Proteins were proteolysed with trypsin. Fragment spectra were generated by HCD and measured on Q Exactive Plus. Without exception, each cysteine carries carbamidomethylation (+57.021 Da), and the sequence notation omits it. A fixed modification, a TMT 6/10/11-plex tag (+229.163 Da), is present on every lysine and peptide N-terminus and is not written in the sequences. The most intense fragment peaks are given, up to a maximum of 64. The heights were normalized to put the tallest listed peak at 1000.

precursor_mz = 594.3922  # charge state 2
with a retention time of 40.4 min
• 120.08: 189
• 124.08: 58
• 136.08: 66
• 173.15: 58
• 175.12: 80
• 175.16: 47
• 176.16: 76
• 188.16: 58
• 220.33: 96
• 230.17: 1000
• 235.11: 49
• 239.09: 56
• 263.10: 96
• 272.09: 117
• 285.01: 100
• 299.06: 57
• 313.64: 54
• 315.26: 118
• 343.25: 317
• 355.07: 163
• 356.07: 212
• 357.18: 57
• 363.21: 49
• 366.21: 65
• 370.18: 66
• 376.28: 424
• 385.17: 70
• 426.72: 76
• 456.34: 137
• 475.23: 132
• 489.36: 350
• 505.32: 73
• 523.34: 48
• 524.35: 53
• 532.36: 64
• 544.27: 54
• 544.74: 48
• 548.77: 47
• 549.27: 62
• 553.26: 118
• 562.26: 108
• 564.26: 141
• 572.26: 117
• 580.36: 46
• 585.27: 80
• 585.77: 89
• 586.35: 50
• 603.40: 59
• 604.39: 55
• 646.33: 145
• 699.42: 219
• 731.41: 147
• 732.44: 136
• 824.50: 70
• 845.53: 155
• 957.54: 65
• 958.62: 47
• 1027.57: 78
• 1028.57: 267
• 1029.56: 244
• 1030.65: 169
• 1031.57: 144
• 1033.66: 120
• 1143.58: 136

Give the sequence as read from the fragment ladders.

Neutral precursor mass: 1186.770 Da, from m/z 594.3922 at charge 2+.

y ions in order from the C-terminus, measured from water plus a proton (19.018):
y1 376.28: +357.26 = K(+229.16)
y2 489.36: +113.08 = L/I
y3 604.39: +115.03 = D
y 732.44: +128.05 = a gap consistent with Q, or A + G
y 845.53: +113.09 = L/I
From the final y ion to the full peptide (MH+): 342.25 = L/I with the terminal +229.16

The b series is read from the N-terminus and starts from a proton (1.007):
b1 343.25: +342.24 = L/I with the terminal +229.16
b2 456.34: +113.09 = L/I
b 699.42: +243.08 = a gap consistent with D + Q, or E + N
Final b -> MH+ less water: 470.35 = a gap consistent with K(+229.16) + L/I

What the steps support is LL[128.05]DLK; they leave the rest open. L is written for L/I.

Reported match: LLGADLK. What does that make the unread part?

Gap 128.05 -> GA (128.059)
Its calculated mass is 1186.769 Da, and the precursor gives 1186.770.

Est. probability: 95%
Ion assignments: 230.17: intact tag; 315.26: a1; 343.25: b1; 357.18: LGAD internal; 376.28: y1; 456.34: b2; 489.36: y2; 604.39: y3; 699.42: b5; 732.44: y5; 845.53: y6